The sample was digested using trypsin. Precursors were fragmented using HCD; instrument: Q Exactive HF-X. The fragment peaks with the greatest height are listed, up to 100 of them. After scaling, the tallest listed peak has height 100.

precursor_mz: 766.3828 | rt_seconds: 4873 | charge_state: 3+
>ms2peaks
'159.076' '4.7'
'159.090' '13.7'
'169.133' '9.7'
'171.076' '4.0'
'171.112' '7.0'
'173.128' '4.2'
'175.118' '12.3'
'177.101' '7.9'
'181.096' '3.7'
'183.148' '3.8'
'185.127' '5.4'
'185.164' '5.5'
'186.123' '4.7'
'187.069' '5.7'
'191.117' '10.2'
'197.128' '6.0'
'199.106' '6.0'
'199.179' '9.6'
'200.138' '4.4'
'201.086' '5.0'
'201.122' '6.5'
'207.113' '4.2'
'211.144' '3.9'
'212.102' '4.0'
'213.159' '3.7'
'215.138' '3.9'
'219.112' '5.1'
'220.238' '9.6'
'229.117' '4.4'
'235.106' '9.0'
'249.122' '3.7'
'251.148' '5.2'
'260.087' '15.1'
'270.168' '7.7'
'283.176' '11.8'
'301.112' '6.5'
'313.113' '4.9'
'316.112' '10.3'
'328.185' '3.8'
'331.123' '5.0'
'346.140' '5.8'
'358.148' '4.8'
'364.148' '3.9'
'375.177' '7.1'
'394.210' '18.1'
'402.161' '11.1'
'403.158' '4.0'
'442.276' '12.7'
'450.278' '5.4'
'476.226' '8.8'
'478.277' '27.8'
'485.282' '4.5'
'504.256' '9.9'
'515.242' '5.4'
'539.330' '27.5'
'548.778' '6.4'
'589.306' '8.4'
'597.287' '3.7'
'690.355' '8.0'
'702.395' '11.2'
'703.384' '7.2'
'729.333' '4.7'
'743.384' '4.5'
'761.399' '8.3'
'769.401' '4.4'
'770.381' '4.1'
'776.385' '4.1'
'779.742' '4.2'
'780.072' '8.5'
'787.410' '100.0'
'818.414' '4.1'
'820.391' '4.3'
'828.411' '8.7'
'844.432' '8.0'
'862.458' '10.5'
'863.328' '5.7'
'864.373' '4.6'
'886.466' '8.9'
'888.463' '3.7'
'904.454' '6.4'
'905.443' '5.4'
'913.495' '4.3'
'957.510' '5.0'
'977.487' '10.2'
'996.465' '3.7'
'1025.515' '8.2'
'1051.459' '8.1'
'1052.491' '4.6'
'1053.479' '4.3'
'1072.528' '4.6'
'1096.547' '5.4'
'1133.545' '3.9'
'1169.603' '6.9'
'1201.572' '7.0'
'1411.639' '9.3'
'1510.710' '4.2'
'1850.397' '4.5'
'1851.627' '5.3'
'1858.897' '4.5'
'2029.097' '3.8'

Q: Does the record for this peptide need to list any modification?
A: The answer is no.

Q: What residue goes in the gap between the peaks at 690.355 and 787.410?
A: Between the peaks lies a gap of 97.055, matching proline (P), for which the residue mass is 97.053.

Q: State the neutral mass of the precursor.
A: The expression (m/z − 1.00728) × 3 evaluates to 2296.127 Da.

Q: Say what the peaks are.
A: internal DA-CO 159.076, imm. W 159.090, internal VP-CO 169.133, internal LG 171.112, y1 175.118, internal PT-H2O 181.096, internal IP-CO 183.148, internal DA 187.069, internal VP 197.128, internal PT 199.106, internal AE 201.086, internal YA-CO 207.113, internal IP 211.144, internal TL 215.138, internal YA 235.106, b2 251.148, internal AED 316.112, internal YAE-H2O 346.140, y3-NH3 358.148, internal YAE 364.148, y3 375.177, y7++ 394.210, a5 450.278, y4 476.226, b5 478.277, b9-H2O++ 504.256, b10++ 548.778, y5 589.306, y6 690.355, b7-H2O 743.384, b7 761.399, y7-H2O 769.401, y7-NH3 770.381, y7 787.410, b8-H2O 844.432, b8 862.458, y8 886.466, y9 957.510, b9 1025.515, y10 1072.528, b10 1096.547, y11 1201.572, b13 1411.639, b14 1510.710

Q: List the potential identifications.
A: HLGGIPWTYAEDAVPTLTPCR, 99%

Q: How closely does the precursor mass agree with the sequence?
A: m/z (calc) = 766.3843; error = -1.9 ppm.

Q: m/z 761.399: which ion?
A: m/z 761.399 corresponds to b7, i.e. the first 7 residues (HLGGIPW), charge 1+.

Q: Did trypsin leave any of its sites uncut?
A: Zero missed sites.